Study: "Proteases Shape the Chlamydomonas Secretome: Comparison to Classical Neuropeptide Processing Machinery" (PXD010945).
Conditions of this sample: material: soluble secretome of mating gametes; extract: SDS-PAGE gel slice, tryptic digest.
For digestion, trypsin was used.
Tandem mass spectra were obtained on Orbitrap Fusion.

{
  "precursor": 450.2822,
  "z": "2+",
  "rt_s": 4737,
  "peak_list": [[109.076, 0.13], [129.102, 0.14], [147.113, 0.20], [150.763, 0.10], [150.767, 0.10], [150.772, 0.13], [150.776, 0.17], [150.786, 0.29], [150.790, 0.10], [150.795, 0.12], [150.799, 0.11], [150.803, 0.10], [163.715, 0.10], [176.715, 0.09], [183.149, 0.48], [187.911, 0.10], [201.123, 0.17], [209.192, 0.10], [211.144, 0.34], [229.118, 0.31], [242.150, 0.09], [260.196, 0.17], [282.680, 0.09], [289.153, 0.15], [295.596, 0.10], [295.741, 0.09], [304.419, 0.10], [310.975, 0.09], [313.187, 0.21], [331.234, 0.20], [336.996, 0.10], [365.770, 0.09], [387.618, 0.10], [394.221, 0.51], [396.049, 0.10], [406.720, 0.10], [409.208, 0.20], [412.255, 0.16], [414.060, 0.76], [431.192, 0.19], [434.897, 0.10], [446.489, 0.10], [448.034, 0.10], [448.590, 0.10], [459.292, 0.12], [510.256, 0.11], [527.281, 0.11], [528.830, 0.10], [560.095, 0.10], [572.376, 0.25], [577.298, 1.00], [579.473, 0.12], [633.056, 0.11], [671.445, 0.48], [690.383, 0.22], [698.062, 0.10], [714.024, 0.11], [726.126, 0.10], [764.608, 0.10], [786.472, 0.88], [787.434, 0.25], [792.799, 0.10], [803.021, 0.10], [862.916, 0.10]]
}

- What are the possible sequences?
  IDVIQALK
Estimated probability: 0.99

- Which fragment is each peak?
  147.11 y1, 260.20 y2, 331.23 y3, 459.29 y4, 572.38 y5, 671.45 y6, 786.47 y7, 229.12 b2, 129.10 y1-H2O, 201.12 a2, 313.19 int. IQA, 412.26 int. VIQA

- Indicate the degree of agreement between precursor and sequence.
  The mass error is +1.2 ppm, as the calculated m/z is 450.2817.

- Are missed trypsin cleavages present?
  None were missed.

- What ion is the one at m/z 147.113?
  m/z 147.113 = y1; the last residue (K), charge 1+.